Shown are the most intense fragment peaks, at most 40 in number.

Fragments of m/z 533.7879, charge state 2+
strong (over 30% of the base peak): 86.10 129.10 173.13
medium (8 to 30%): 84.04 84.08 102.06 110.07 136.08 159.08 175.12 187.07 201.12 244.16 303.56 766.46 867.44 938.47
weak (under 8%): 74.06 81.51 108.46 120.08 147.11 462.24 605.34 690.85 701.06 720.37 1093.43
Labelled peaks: [(175.12, "y1 +R"), (605.34, "y5"), (720.37, "y6 +D"), (867.44, "y7 +F"), (938.47, "y8 +A"), (462.24, "b4"), (84.08, "K-NH3 immonium"), (86.10, "L/I immonium"), (120.08, "F immonium")]
Sequences that fit:
1. KAFDMISVR - 99%
Elemental formula: C47H79N13O13S
Calculated monoisotopic mass: 1065.5641 Da
Mass error: -2.7 ppm
Matched intensity: 43%
Backbone bonds with an ion: 5 of 8
Neutral mass: 1065.561 Da
Order not shown by the fragments: M5-V8

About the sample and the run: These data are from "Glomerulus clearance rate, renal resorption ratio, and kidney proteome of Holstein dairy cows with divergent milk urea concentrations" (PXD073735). Sample organism: Bos taurus. Experimental condition: strain: German Holstein; material: kidney cortex and medulla; medium: total mixed ration, 15% crude protein. The proteins were cleaved with trypsin. Instrument of acquisition: Q Exactive HF.